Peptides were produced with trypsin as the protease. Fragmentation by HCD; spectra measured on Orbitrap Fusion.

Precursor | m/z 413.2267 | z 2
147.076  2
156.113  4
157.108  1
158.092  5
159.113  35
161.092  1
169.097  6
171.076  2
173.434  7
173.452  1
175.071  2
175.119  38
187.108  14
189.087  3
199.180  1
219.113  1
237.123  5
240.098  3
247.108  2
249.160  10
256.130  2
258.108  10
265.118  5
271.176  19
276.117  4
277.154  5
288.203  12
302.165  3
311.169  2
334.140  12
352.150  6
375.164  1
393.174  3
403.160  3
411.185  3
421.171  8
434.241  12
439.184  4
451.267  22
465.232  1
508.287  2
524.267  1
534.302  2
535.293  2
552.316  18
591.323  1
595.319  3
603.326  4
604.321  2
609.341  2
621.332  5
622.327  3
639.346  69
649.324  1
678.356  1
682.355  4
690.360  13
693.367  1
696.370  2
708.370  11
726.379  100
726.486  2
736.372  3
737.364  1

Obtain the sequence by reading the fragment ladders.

A precursor at m/z 413.2267 with charge 2+ means a neutral mass of 824.439 Da.

The y-ion series, read from the C-terminus, with a start of 19.018 (water plus a proton):
y1 175.119: +156.101 = R
y2 288.203: +113.084 = L/I
y3 451.267: +163.064 = Y
y4 552.316: +101.049 = T
y5 639.346: +87.030 = S
y6 726.379: +87.033 = S
Subtracting the last y ion from MH+: 99.07 = V

Matched to VSSTYIR, 824.439 Da calc. The ladders do not distinguish L from I.

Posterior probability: 99%
Peaks accounted for:
147.076  internal SS-28
157.108  y1-18
158.092  y1-17
159.113  a2
161.092  internal ST-28
169.097  b2-18
171.076  internal ST-18
175.071  internal SS
175.119  y1
187.108  b2
189.087  internal ST
237.123  internal TY-28
247.108  internal TY-18
249.160  internal YI-28
256.130  b3-18
258.108  internal SST-18
265.118  internal TY
271.176  y2-17
276.117  internal SST
277.154  internal YI
288.203  y2
311.169  y5-18^2+
334.140  internal STY-18
352.150  internal STY
434.241  y3-17
439.184  internal SSTY
451.267  y3
465.232  internal STYI
534.302  y4-18
535.293  y4-17
552.316  y4
621.332  y5-18
639.346  y5
708.370  y6-18
726.379  y6